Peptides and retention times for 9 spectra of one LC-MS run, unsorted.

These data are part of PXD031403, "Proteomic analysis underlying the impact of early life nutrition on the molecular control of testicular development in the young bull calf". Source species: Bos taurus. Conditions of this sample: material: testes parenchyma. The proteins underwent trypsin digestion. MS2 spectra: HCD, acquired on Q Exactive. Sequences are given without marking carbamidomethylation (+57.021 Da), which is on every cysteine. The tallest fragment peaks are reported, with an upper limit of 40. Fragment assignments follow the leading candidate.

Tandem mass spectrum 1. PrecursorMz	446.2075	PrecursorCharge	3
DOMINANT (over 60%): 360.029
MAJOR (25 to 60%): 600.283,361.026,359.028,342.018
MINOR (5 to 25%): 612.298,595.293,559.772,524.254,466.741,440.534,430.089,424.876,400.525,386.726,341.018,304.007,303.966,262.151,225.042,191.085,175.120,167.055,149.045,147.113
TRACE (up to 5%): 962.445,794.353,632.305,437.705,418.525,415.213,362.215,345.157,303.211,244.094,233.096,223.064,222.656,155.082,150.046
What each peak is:
175.120: y1
222.656: y3++
386.726: y6++
466.741: y7++
524.254: y8++
559.772: y9++
595.293: y10++
155.082: b2-CH4SO
191.085: a2
424.876: prec-CH4SO+++
440.534: prec-NH3+++
Top hit: M(ox)AADCAQELRR 99%
Retention time: 20.5 min

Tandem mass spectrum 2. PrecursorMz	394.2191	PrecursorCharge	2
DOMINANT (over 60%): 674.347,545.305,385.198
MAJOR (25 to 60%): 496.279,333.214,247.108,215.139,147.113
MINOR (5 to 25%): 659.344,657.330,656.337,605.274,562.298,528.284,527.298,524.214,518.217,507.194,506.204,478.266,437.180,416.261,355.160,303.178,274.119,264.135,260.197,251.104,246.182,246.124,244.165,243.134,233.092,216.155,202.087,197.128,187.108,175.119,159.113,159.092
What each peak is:
175.119: y1
416.261: y4
545.305: y5
674.347: y6
243.134: b2
527.298: y5-H2O
528.284: y5-NH3
656.337: y6-H2O
215.139: a2
Top hit: LEEGALR 95%
Retention time: 24.1 min

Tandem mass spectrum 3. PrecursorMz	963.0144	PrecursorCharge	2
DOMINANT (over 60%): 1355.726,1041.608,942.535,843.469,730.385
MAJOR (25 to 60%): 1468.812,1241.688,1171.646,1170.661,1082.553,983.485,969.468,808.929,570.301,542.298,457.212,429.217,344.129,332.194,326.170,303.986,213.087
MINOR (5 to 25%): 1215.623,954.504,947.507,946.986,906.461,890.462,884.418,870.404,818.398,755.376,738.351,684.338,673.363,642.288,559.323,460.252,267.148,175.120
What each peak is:
332.194: y3
460.252: y4
559.323: y5
673.363: y6
730.385: y7
843.469: y8
942.535: y9
1041.608: y10
1170.661: y11
1241.688: y12
1355.726: y13
1468.812: y14
906.461: y17++
326.170: b3
457.212: b4
570.301: b5
684.338: b6
755.376: b7
884.418: b8
983.485: b9
1082.553: b10
542.298: y5-NH3
738.351: b7-NH3
429.217: a4
954.504: prec-NH3++
213.087: int(PD)
344.129: int(PDM)
642.288: int(PDMLNA)
Top hit: LPDMLNAEVVLGNVQNAK 99%
Retention time: 96.4 min

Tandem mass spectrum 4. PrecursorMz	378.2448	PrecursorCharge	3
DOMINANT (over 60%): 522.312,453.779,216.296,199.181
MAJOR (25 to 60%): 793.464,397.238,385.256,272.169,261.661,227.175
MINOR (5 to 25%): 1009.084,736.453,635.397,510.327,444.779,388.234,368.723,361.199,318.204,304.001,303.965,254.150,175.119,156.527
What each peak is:
175.119: y1
272.169: y2
385.256: y3
522.312: y4
261.661: y4++
635.397: y5
318.204: y5++
736.453: y6
368.723: y6++
793.464: y7
397.238: y7++
453.779: y8++
510.327: y9++
227.175: b2
388.234: y7-H2O++
444.779: y8-H2O++
199.181: a2
Top hit: LLLGTLHLPR 99%
Retention time: 80.6 min

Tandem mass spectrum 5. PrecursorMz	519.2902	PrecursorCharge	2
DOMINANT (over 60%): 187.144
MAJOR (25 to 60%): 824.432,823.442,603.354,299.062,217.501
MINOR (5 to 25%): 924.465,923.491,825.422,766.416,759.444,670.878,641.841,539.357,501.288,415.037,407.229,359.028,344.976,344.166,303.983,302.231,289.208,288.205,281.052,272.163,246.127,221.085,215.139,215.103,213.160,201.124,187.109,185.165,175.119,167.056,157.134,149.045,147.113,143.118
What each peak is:
147.113: y1
407.229: y3
603.354: y5
766.416: y6
823.442: y7
215.139: b2
272.163: b3
539.357: y5-CH4SO
759.444: y7-CH4SO
187.144: a2
344.166: int(PVM(ox))
Top hit: TIGYPVM(ox)IK 99%
Retention time: 56.2 min

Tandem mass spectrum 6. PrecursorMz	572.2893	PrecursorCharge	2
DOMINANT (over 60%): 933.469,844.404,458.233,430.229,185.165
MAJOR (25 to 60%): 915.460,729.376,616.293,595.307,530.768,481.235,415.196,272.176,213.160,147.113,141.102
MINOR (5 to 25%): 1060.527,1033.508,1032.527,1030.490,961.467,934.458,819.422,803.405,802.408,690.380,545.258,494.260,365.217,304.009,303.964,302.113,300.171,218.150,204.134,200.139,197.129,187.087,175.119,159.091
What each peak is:
147.113: y1
204.134: y2
430.229: y4
545.258: y5
616.293: y6
729.376: y7
844.404: y8
1030.490: y9
300.171: b2
415.196: b3
272.176: a2
159.091: imm. W
Top hit: IWDLADPEGK 99%
Retention time: 66.5 min

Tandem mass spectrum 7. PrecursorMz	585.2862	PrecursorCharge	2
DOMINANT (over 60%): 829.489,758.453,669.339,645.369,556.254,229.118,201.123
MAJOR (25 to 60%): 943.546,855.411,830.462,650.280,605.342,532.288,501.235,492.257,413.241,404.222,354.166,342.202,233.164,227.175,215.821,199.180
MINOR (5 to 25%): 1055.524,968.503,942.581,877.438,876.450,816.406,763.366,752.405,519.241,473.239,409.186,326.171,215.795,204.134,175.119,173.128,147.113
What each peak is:
175.119: y1
409.186: y3
556.254: y4
669.339: y5
816.406: y6
354.166: b3
501.235: b4
492.257: y4-CH4SO
605.342: y5-CH4SO
752.405: y6-CH4SO
326.171: a3
473.239: a4
Top hit: (pyro)-QELFLFM(ox)SR 99%
Apparently also in the isolation window: DLLALLQGTAR, charge 2, m/z 585.85; its peaks: b2 229.118, b3 342.202, y4 404.222, b4 413.241, y6 645.369, y7 758.453, y8 829.489
Retention time: 98.6 min

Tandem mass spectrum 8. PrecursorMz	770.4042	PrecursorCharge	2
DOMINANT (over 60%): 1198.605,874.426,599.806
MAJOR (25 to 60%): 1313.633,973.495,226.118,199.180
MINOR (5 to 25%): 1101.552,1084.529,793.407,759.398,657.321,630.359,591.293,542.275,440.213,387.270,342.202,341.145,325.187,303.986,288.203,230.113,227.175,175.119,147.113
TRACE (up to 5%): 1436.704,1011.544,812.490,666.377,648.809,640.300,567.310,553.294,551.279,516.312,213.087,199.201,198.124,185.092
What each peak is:
175.119: y1
288.203: y2
387.270: y3
516.312: y4
630.359: y5
759.398: y6
874.426: y7
973.495: y8
1101.552: y9
551.279: y9++
1198.605: y10
599.806: y10++
1313.633: y11
657.321: y11++
227.175: b2
342.202: b3
567.310: b5
666.377: b6
1084.529: y9-NH3
542.275: y9-H2O++
591.293: y10-NH3++
648.809: y11-NH3++
199.180: a2
185.092: int(DP-CO)
198.124: int(PQ-CO)
213.087: int(DP)
226.118: int(PQ)
325.187: int(PQV)
341.145: int(DPQ)
440.213: int(DPQV)
Top hit: LIDPQVDENEVLR 99%
Retention time: 64.3 min

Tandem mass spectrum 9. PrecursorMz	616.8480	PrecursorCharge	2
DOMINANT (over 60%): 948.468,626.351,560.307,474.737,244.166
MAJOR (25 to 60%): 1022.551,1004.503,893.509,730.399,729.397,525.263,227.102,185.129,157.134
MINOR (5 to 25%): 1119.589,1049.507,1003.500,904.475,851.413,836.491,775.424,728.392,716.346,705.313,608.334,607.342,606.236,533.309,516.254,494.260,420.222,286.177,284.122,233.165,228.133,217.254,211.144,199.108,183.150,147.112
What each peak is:
147.112: y1
244.166: y2
626.351: y6
836.491: y8
893.509: y9
1022.551: y10
560.307: y11++
211.144: b2
494.260: b5
607.342: b6
183.150: a2
608.334: prec-NH3++
199.108: int(TP)
227.102: int(PE)
284.122: int(PEG)
Top hit: IPEGPIPPSTPK 99%
Retention time: 47.1 min